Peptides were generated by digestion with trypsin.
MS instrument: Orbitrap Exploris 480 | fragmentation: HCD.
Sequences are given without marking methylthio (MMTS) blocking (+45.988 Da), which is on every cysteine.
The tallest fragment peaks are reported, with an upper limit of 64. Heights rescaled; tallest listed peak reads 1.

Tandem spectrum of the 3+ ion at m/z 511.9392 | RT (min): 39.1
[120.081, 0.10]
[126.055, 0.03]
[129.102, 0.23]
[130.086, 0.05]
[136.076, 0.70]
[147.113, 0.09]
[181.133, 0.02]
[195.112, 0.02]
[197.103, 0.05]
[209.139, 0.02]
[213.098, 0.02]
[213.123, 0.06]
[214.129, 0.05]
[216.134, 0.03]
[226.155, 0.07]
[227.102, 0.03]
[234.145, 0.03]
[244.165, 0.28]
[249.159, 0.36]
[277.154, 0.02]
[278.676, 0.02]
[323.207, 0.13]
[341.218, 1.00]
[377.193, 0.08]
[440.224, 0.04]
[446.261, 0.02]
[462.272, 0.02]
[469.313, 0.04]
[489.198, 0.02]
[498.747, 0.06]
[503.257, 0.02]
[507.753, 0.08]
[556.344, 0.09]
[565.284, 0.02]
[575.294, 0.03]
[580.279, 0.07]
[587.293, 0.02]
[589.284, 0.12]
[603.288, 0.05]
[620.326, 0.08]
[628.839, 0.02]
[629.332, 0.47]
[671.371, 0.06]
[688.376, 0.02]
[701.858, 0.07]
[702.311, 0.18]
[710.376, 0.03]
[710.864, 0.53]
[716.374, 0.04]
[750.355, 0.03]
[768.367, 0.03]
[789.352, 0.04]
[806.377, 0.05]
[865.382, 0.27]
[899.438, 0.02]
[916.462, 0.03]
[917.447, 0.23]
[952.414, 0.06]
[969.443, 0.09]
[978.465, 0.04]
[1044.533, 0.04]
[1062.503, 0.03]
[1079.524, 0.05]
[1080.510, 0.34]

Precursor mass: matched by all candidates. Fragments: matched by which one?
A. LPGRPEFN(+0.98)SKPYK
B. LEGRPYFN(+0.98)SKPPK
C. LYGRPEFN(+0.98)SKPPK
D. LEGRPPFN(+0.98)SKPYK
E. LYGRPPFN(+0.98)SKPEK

Answer: C, LYGRPEFN(+0.98)SKPPK. Matched fragment ions of the b and y series: 2 for A, 11 for B, 13 for C, 3 for D and 5 for E.

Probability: 99%
Assigned peaks: [(147.113, "y1"), (244.165, "y2"), (341.218, "y3"), (469.313, "y4"), (556.344, "y5"), (278.676, "y5++"), (671.371, "y6"), (1044.533, "y9"), (629.332, "y11++"), (710.864, "y12++"), (277.154, "b2"), (716.374, "b6"), (978.465, "b8"), (129.102, "y1-H2O"), (130.086, "y1-NH3"), (226.155, "y2-H2O"), (323.207, "y3-H2O"), (620.326, "y11-H2O++"), (701.858, "y12-H2O++"), (249.159, "a2"), (688.376, "a6"), (195.112, "PP internal"), (214.129, "GR internal"), (216.134, "SK internal"), (227.102, "PE internal"), (377.193, "YGR internal"), (440.224, "GRPE internal"), (489.198, "PEFN(+0.98) internal"), (120.081, "Imm-F"), (136.076, "Imm-Y")]